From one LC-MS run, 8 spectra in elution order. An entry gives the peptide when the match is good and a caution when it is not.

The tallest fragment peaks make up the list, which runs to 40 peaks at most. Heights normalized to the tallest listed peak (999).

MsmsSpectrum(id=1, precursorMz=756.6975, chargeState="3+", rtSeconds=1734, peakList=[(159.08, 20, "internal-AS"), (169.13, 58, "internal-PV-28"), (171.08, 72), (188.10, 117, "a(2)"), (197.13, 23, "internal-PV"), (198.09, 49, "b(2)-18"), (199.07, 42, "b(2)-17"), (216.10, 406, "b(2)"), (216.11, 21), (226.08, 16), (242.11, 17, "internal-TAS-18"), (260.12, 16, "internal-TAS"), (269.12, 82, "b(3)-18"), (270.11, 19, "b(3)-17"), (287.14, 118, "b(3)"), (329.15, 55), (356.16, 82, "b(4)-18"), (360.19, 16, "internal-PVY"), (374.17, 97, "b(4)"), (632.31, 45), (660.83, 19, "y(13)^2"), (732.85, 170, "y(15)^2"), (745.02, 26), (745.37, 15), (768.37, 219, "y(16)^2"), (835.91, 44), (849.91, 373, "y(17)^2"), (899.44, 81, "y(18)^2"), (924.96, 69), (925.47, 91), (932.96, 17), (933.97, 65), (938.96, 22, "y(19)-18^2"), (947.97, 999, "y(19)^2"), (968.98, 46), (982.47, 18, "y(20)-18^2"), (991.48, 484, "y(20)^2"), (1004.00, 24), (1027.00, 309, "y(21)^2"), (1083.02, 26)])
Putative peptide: NTASPVYAGSTAESLRGTS(fo)AGSR
Conf.: 10%
Runners-up: NTASPVYAGSTAESLRGTSAGS(fo)R (prob. 10%); NTASPVYAGSTAES(fo)LRGTSAGSR (prob. 10%); NTASPVYAGST(fo)AESLRGTSAGSR (prob. 5%)

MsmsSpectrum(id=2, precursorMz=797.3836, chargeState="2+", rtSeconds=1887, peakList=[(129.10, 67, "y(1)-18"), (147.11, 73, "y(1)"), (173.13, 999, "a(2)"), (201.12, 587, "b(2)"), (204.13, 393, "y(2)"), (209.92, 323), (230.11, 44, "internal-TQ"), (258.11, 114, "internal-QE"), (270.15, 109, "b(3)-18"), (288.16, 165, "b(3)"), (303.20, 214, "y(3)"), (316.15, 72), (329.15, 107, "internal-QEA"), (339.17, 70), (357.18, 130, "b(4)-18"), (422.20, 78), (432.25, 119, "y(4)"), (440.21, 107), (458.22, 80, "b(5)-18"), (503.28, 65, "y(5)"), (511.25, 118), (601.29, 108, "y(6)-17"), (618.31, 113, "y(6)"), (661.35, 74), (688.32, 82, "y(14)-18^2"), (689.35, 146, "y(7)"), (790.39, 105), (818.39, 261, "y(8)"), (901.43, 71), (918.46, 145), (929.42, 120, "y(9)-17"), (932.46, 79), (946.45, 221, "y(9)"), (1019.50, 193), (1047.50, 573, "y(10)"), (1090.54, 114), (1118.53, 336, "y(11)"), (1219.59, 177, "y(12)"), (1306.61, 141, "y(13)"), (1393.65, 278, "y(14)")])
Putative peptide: SLSSTATQEAS(fo)AEVGK
Conf.: 90%
Precursor mass error: -0.2 ppm | Bonds covered: 14 of 15

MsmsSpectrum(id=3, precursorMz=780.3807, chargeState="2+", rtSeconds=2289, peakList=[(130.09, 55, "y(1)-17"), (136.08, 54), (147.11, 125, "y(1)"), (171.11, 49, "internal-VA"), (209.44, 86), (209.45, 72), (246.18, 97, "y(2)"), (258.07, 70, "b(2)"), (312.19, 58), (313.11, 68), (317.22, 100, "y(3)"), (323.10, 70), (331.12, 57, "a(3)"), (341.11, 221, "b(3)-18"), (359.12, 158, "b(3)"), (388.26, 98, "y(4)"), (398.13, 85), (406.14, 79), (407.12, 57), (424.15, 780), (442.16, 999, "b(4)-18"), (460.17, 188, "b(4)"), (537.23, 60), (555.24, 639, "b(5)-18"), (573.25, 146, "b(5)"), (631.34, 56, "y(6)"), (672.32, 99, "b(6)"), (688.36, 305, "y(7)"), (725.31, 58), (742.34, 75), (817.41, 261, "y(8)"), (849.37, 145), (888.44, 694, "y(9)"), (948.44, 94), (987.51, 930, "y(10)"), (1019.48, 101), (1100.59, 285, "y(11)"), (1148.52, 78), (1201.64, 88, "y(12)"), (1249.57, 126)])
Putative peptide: (fo)-DNTTIVAEGNEAAVK
Conf.: 85%
Precursor mass error: -0.4 ppm | Bonds covered: 12 of 14

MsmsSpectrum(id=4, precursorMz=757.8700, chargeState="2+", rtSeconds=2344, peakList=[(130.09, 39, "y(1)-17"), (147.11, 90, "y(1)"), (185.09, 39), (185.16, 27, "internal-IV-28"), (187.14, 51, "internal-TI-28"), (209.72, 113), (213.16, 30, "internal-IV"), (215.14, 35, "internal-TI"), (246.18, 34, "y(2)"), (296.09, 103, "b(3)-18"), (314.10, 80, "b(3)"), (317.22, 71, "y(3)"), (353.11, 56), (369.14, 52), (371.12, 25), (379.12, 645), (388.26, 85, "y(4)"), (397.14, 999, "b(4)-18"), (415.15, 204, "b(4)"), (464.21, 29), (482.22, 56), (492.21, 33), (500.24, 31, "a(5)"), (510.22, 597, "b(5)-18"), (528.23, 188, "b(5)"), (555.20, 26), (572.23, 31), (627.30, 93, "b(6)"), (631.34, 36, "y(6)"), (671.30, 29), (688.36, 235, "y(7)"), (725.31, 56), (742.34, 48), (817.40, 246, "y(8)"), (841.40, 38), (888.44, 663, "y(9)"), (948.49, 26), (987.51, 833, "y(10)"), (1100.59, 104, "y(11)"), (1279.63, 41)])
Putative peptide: DN(-nh3)TTIVAEGNEAAVK
Conf.: 70%

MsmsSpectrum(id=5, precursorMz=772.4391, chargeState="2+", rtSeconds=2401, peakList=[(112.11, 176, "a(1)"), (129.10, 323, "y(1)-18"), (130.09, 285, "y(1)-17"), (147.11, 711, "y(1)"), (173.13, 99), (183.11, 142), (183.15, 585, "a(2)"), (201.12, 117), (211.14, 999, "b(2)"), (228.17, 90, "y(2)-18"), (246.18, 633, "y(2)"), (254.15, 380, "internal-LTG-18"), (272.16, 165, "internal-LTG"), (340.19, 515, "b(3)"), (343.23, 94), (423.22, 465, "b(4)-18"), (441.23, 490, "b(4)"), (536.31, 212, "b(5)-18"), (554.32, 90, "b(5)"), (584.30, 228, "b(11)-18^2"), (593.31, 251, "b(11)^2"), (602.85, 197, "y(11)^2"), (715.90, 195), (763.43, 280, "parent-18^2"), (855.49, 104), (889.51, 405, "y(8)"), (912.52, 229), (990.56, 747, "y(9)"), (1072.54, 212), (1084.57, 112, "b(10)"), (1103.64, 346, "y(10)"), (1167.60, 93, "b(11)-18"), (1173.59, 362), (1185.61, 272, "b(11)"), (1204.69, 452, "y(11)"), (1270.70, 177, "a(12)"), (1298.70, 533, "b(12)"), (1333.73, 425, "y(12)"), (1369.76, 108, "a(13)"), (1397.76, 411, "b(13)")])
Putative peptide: (+26)-IAETLTGSRETIVK
Conf.: 70%

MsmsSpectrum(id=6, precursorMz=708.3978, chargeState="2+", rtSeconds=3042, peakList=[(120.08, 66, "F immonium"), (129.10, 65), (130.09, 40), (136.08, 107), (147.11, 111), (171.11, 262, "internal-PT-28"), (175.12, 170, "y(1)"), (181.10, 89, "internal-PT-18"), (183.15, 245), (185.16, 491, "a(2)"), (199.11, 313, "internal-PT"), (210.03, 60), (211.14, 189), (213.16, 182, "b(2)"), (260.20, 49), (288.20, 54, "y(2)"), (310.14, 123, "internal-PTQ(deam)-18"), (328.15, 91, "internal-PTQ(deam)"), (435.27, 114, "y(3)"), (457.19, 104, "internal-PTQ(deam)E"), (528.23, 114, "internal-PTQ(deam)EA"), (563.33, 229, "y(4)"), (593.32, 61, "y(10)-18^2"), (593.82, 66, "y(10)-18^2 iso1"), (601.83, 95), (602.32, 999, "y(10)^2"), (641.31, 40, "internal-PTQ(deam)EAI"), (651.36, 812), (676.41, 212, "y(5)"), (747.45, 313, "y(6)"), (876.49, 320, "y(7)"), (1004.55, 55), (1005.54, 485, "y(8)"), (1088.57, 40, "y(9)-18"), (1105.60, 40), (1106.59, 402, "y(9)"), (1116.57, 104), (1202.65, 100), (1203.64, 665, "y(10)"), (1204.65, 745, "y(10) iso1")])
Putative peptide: IVPTQ(deam)EAIQFIR
Conf.: 99%
Precursor mass error: -0.7 ppm | Bonds covered: 10 of 11

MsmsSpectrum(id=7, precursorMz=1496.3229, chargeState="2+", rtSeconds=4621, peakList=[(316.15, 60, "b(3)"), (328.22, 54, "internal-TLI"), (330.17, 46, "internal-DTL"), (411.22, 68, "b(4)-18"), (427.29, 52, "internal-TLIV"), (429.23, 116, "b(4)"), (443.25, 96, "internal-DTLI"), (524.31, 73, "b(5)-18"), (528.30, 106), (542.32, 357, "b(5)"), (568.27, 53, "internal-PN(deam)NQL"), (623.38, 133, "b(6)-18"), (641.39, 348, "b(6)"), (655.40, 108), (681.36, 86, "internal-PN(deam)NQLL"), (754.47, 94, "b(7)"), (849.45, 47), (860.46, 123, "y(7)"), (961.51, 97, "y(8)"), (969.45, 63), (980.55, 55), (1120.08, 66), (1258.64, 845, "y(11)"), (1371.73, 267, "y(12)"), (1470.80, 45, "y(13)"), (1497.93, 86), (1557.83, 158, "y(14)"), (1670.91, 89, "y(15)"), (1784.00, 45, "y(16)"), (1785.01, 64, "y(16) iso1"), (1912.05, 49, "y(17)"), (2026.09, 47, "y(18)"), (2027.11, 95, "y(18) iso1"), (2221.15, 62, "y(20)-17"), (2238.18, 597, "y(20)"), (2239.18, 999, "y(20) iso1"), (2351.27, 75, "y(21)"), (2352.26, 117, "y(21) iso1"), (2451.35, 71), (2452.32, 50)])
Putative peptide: VDTLIVIPN(deam)NQLLSVIPAETPLQEAFR
Conf.: 70%
Runners-up: VDTLIVIPNN(deam)QLLSVIPAETPLQEAFR (prob. 25%)

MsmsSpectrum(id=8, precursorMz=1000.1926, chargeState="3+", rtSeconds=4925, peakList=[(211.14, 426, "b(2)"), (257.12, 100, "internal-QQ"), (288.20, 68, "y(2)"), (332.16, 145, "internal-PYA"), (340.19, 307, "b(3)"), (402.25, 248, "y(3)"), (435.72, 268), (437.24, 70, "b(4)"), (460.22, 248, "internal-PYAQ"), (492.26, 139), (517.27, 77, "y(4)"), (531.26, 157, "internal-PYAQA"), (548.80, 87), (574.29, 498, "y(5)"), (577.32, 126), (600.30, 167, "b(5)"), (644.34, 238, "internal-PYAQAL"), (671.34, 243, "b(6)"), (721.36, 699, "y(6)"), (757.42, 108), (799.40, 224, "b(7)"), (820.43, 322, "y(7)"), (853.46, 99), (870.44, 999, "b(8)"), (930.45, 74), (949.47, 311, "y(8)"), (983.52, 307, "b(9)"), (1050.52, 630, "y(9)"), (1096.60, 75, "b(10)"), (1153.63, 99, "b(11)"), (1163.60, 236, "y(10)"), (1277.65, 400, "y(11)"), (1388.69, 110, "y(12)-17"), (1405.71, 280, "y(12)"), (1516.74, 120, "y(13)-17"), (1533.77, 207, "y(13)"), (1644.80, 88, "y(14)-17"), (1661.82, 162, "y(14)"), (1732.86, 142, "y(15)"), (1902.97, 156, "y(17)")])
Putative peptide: (+26)-IAEPYAQALIGLAQQQNLTEVFGDNLR
Conf.: 85%
Precursor mass error: -0.0 ppm | Bonds covered: 24 of 26

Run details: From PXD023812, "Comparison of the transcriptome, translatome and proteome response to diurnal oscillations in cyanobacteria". The origin of the sample is Synechocystis sp. PCC 6803 substr. GT-I. Bead-beating lysis in 8 M urea/TEAB, DTT/CAA reduction-alkylation, Lys-C then trypsin digestion, C18 Sep-Pak cleanup; nanoLC on 50 cm C18 column, 90 min gradient, Q Exactive HF data-dependent Top 8 acquisition. Conditions of this sample: strain: PCC 6803 substrain GT-I; material: cells; medium: BG-11; setting: turbidostat photobioreactor, artificial day-night light regime, 7% CO2. Digestion enzyme: trypsin. Which instrument and fragmentation? Q Exactive HF and HCD.